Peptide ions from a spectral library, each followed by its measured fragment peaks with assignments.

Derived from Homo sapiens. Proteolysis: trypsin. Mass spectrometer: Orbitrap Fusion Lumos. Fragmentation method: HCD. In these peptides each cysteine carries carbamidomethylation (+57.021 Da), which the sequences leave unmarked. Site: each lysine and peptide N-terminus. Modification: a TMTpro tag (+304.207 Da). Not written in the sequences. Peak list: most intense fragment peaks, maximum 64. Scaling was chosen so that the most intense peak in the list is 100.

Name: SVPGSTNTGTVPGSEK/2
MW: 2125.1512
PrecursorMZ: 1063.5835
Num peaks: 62
157.6090 1
178.4020 2
178.4030 1
178.4084 100
189.1338 1
199.7852 1
213.8092 1
230.1697 3
305.2136 2 tag ion
320.8099 1
376.8979 1
392.2466 9 b1
451.3203 5 y1
463.3206 4 a2
466.0170 1
473.3040 2 b2-H2O
491.3156 13 b2
516.2303 1
580.3603 2 y2
610.1144 1
638.4529 1
658.6209 1
667.3947 1 y3
698.3099 2
724.4127 2 y4
787.3944 1
797.3779 1
798.3788 1
803.4587 2 y5-H2O
815.3900 2
818.9285 1
821.4687 31 y5
857.9057 1
920.5359 4 y6
929.4415 2
975.6105 1
1018.0923 1
1048.5565 2 b8
1055.0762 3 prec-NH3++
1078.6033 2 y8
1141.7299 1
1179.6471 2 y9
1189.6251 2
1206.6274 3 b10
1207.6321 4 b10 isotope
1278.7040 2
1287.6927 3 b11-H2O
1305.6956 3 b11
1306.7006 7
1424.1434 1
1552.3104 1
1566.0281 1
1582.8041 1
1619.8396 2
1635.8535 3 y14
1636.8519 9
1821.7393 4
1966.0298 2
1967.0270 3
1969.0120 2
1970.0449 2
1972.0333 4
Probability correct: 99%

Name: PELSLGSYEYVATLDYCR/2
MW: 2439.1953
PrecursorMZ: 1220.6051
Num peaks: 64
135.6214 5
135.6772 5
136.0757 8 Imm-Y
138.0549 7
175.1189 13 y1
178.4000 5
178.4045 67
178.4112 100
178.4161 5
204.0868 4
230.1700 17
233.1801 9
305.2144 19 tag ion
318.1229 9 y2-NH3
335.1499 6 y2
451.3202 6
481.1869 6 y3-NH3
498.2129 96 y3
498.2409 3
503.3151 11 a2
531.3102 45 b2
596.2142 6 y4-NH3
613.2399 13 y4
616.3983 12 a3
640.8391 4
644.3944 41 b3
703.4281 5 a4
713.4153 11 b4-H2O
726.3234 8 y5
731.4259 31 b4
816.5154 6 a5
826.4986 8 b5-H2O
827.3705 11 y6
844.5096 22 b5
863.0505 4
898.4079 24 y7
901.5310 11 b6
906.0123 15
924.9850 4
970.5511 6 b7-H2O
986.4462 5
988.5621 17 b7
997.4751 10 y8
1056.4799 4
1057.4839 4
1133.6171 5 b8-H2O
1151.6228 6 b8
1160.5405 25 y9
1211.5994 17 prec-H2O++
1280.6683 19 b9
1289.5841 13 y10
1443.7321 18 b10
1452.6436 10 y11
1539.6757 14 y12
1542.7998 15 b11
1596.6973 52 y13
1613.8390 7 b12
1709.7816 20 y14
1778.8102 3 y15-H2O
1796.8115 36 y15
1821.9485 4
1886.1700 5
1909.8992 19 y16
1942.9907 6 b15
Probability correct: 99%

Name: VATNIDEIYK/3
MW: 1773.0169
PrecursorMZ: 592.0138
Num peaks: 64
110.0712 7
120.0806 5
136.0755 11 Imm-Y
178.4044 19
178.4111 34
185.0552 3
198.0867 4
217.0814 3 internal-DE-CO
229.1179 6 internal-ID
230.1697 8
233.1796 3
245.0764 17 internal-DE
249.1594 3
279.6819 8
284.1235 4
284.1600 4
305.2140 10 tag ion
307.6952 4 y2++
323.2252 4
336.7037 6
343.1613 3 internal-NID
358.1605 3 internal-IDE
370.7352 3
376.2882 3 a1
379.7401 3
388.2879 5
402.2511 5
404.2828 24 b1
406.2616 3
427.1821 3
434.7731 3
440.2833 4
451.3202 66 y1
475.3201 32 b2
477.3178 6
491.3155 8
519.3461 7
532.3420 4
540.8495 6
543.3102 4
558.3578 8 b3-H2O
566.3467 8
576.3679 19 b3
614.3835 100 y2
632.4303 15
654.3422 8
662.4156 4 a4
672.4003 6 b4-H2O
675.3842 5
675.8851 6
690.4109 84 b4
710.3688 4
727.4679 12 y3
745.5147 7
775.4999 4 a5
783.3863 3
803.4954 15 b5
816.5515 4
856.5100 5 y4
918.5220 18 b6
937.4588 8
971.5359 5 y5
1019.5699 3 a7
1047.5648 30 b7
Probability correct: 99%

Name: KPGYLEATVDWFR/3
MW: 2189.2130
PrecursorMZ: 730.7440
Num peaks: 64
110.0713 3
120.0808 4 Imm-F
136.0757 2 Imm-Y
156.0768 2
175.1187 5 y1
178.4078 100
178.4138 2
199.7871 2
200.1393 1
230.1131 2
230.1698 4
232.1766 2
305.2141 5 tag ion
323.2251 3
355.2639 3
369.2617 9 b1++
382.7375 1
388.2883 2
418.2984 2
451.3198 12
452.2836 1
493.2754 2
508.2663 14 y3
513.8317 2
527.8307 2 b4++
531.3824 3
550.3873 2
564.4034 2
576.3867 2
577.3776 2
581.3967 4
584.3730 3 b5++
648.8937 4 b6++
684.4144 1 b7++
724.7432 2 prec-H2O+++
736.4516 2
789.4581 2
790.4621 12
841.9843 5 b10++
894.4468 4 y7
903.5459 5
929.4471 2
937.4363 2
981.5345 2
1014.5502 3
1015.0479 5
1017.5524 11
1020.4757 1
1023.4841 2 y8
1136.5708 2 y9
1237.6512 2
1305.7225 3
1425.4825 1
1453.7084 22 y12
1521.8308 1
1526.8401 2
1821.6621 2
1821.8578 2
1867.9485 2
1869.9266 2
1875.9764 2
1877.9719 4
1881.0092 1
1881.9674 2
Probability correct: 99%